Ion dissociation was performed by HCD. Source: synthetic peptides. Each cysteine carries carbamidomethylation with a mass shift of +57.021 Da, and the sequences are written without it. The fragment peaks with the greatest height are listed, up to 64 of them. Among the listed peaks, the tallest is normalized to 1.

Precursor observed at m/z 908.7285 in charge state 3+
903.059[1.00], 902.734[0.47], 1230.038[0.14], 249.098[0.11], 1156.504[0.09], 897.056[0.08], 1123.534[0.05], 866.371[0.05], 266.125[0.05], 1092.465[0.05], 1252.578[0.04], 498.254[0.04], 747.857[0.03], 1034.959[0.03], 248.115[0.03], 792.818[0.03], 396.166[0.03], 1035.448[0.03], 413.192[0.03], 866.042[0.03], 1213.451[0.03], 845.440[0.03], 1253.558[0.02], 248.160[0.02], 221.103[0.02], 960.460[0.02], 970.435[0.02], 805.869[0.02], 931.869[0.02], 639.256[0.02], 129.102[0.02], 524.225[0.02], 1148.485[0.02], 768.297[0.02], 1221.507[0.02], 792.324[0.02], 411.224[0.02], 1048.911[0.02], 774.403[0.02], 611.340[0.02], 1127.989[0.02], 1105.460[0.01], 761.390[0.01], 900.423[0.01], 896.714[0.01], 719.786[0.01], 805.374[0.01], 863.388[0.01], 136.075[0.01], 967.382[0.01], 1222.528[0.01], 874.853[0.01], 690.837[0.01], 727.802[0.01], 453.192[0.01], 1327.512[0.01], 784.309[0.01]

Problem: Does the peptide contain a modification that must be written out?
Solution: No, there is none to report.

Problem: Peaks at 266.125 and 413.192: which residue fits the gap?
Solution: Subtraction gives 147.067, which matches the residue mass of phenylalanine (F) (147.068).

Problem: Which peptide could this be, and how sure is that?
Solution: QHFGADETNDDNKEYDAYLSYTK (prob. 99%)

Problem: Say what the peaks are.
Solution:
248.16,y2+
411.22,y3+
498.25,y4+
611.34,y5+
774.40,y6+
845.44,y7+
960.46,y8+
1123.53,y9+
1252.58,y10+
690.84,y11++
747.86,y12++
805.37,y13++
970.44,y16++
1034.96,y17++
1092.47,y18++
1127.99,y19++
1156.50,y20++
1230.04,y21++
866.04,y22+++
266.13,b2+
413.19,b3+
129.10,y1-H2O+
1221.51,y21-NH3++
248.12,b2-H2O+
249.10,b2-NH3+
396.17,b3-NH3+
453.19,b4-NH3+
524.23,b5-NH3+
639.26,b6-NH3+
768.30,b7-NH3+
1213.45,b11-NH3+
727.80,b13-H2O++
792.32,b14-H2O++
792.82,b14-NH3++
931.87,b16-NH3++
967.38,b17-NH3++
1048.91,b18-NH3++
1105.46,b19-NH3++
1148.49,b20-H2O++
902.73,prec-H2O+++
903.06,prec-NH3+++
136.08,Imm-Y
805.87,y13++ isotope
866.37,y22+++ isotope